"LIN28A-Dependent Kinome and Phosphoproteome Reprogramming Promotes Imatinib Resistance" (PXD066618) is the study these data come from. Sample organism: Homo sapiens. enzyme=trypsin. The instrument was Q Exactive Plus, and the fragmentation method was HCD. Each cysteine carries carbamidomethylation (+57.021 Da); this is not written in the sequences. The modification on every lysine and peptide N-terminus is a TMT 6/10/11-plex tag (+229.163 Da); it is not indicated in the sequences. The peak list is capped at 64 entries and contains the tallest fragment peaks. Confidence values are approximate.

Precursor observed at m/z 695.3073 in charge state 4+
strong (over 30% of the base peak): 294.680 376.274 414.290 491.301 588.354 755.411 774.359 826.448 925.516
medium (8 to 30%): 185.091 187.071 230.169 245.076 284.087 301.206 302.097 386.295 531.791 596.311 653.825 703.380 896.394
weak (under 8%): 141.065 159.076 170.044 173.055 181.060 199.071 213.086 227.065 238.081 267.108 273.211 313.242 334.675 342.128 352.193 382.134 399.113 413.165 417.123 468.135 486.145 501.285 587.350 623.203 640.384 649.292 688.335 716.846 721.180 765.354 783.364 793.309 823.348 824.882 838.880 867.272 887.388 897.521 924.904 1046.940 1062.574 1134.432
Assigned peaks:
y1 +K	376.27
y2 +D	491.30
y3 +P	588.35
y3(2+)	294.68
y4 +D	703.38
y4(2+)	352.19
y18(2+)	1134.43
b1 +A	301.21
b2 +I	414.29
b4 +PE	640.38
b5 +D	755.41
b6 +A	826.45
b7 +V	925.52
b8 +H	1062.57
b8(2+)	531.79
b9(2+) +E	596.31
b10(2+) +D	653.83
b13(2+) +S[Phospho]GD	823.35
b11-H3PO4(2+)	688.34
b12-H3PO4(2+)	716.85
b13-H3PO4(2+)	774.36
b14-H3PO4(2+)	838.88
b15-H3PO4(2+)	896.39
b16-H3PO4(2+)	924.90
b18-H3PO4(2+)	1046.94
a1	273.21
a2	386.30
a7	897.52
DA-CO internal	159.08
GD internal	173.06
DP-CO internal	185.09
DA internal	187.07
DP internal	213.09
ED-H2O internal	227.07
ED internal	245.08
HE internal	267.11
GDE-H2O internal	284.09
GDE internal	302.10
PED internal	342.13
HED internal	382.13
PEDA internal	413.17
GDED internal	417.12
PEDAVH internal	649.29
intact tag	230.17
Candidate: AIPEDAVHEDS[Phospho]GDEDGEDPDK - 99%
Precursor error: +1.5 ppm; Matched intensity: 92%; Bond coverage: 15 of 20; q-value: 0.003; Source protein: Histone deacetylase 2 (HDAC2, Q92769); Protein positions: 384-404; Protein's organism: Homo sapiens; Precursor neutral mass: 2777.200 Da